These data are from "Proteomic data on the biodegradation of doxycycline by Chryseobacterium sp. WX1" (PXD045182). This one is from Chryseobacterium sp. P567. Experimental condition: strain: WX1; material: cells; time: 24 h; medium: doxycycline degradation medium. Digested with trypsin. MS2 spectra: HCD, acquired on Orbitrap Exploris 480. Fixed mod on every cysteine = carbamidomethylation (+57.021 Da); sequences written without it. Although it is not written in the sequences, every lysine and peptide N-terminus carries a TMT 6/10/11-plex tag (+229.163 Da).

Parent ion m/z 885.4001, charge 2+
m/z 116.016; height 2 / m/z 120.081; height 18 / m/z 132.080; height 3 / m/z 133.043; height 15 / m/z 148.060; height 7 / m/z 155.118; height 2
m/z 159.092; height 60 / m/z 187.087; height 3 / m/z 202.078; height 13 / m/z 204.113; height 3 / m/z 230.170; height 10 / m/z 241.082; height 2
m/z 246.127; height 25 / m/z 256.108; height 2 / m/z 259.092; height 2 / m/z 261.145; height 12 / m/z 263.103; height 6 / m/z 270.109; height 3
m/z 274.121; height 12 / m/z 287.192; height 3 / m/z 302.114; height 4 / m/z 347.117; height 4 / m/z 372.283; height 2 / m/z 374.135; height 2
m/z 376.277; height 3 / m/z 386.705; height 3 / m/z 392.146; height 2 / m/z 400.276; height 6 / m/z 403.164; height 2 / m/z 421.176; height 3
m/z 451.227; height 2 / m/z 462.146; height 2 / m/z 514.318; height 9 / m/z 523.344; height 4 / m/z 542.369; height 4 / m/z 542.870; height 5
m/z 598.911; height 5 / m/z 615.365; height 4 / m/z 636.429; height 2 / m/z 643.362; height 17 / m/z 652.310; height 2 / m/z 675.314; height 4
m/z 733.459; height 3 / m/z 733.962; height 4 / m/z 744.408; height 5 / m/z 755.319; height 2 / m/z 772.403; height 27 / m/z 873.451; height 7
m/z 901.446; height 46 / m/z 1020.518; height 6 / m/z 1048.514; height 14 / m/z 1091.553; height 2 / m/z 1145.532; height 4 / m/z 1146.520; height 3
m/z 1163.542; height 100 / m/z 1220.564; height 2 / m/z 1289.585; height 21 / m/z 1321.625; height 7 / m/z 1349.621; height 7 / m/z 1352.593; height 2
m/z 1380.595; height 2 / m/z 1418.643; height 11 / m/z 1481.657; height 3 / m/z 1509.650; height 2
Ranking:
  GLNEEEFDWCIE [0.99]
Modified residues: only the fixed ones
Calculated mass: 1768.7817 Da
Cleavages seen: 11 of 11
Observed mass: 1768.786 Da
Peptide ends: one end was not made by the enzyme
Residues whose order the peaks leave open: none
Marked peaks:
120.08: imm. F
133.04: imm. C(cam)
148.06: y1
159.09: imm. W
230.17: cleaved tag
241.08: internal EE-H2O
246.13: internal CI-CO
259.09: internal EE
261.15: y2
263.10: internal FD
274.12: internal CI
287.19: b1
302.11: internal DW
347.12: internal WC
372.28: a2
374.14: internal EFD-H2O
392.15: internal EFD
400.28: b2
403.16: y3-H2O
421.18: y3
462.15: internal DWC
514.32: b3
615.37: a4
643.36: b4
744.41: a5
772.40: b5
873.45: a6
901.45: b6
1020.52: a7
1048.51: b7
1145.53: b8-H2O
1146.52: b8-NH3
1163.54: b8
1321.63: a9
1349.62: b9
1481.66: a10
1509.65: b10